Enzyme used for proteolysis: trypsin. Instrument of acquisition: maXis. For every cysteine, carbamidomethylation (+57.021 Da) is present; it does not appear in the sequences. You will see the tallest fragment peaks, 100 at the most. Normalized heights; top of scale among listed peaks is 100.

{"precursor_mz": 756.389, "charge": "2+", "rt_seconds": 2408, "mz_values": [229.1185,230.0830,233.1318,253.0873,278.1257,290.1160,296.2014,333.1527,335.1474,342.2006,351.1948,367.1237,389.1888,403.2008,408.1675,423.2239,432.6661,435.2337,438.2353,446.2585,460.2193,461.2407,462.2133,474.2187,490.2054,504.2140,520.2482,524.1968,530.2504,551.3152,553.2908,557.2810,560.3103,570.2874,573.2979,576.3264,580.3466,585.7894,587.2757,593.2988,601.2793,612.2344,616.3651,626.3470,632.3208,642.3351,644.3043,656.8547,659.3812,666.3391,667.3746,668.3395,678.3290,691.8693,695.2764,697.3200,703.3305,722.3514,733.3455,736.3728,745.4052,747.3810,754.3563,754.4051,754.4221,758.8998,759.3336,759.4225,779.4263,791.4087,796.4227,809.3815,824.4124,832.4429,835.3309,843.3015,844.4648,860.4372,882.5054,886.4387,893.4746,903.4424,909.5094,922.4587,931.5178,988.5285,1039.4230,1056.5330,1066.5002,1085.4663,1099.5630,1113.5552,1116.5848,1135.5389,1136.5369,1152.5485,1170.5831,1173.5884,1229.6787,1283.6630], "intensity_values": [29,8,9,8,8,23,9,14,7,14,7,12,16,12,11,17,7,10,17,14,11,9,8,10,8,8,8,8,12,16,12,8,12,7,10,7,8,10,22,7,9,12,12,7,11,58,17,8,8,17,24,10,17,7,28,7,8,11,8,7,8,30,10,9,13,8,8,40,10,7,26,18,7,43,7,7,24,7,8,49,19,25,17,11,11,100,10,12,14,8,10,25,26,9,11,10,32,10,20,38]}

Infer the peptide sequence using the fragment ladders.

The precursor's neutral mass is 1510.763 Da, given m/z 756.389 and charge 2+.

For the y series, read from the C-terminus and start from water plus a proton (19.018):
y 423.2239: +404.2061 = a gap, left open
y 551.3152: +128.0913 = K
y 666.3391: +115.0239 = D
y 779.4263: +113.0872 = L/I
y 893.4746: +114.0483 = N
y 1056.5330: +163.0584 = Y
y 1113.5552: +57.0222 = G
y 1170.5831: +57.0279 = G
y 1283.6630: +113.0799 = L/I
From the end of the y ladder to the whole peptide (MH+): 228.11 = a gap (could be D + L/I, or E + V, or M + P, in either order)

The b ions, taken from the N-terminus, build up from a proton (1.007):
b2 229.1185: +228.1112 = a gap (could be D + L/I, or E + V, or M + P, in either order)
b3 342.2006: +113.0821 = L/I
b 733.3455: +391.1449 = a gap, left open

So far the sequence reads [gap 228.1112]LGGYNLDK[gap 404.2061], with masses in place of the unread parts. Each L may be isoleucine.

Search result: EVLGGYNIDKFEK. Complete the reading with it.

The gap of 228.1112 is EV, calculated 228.111.
The gap of 404.2061 is FEK, calculated 404.206.
Its calculated mass is 1510.767 Da, and the precursor gives 1510.763.

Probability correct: 99%
Assigned peaks:
- 423.2239: y3
- 551.3152: y4
- 666.3391: y5
- 779.4263: y6
- 893.4746: y7
- 1056.5330: y8
- 1113.5552: y9
- 557.2810: y9++
- 1170.5831: y10
- 585.7894: y10++
- 1283.6630: y11
- 642.3351: y11++
- 691.8693: y12++
- 229.1185: b2
- 342.2006: b3
- 733.3455: b7
- 520.2482: y8-NH3++
- 1152.5485: y10-H2O
- 438.2353: b5-H2O
- 747.3810: precursor-H2O++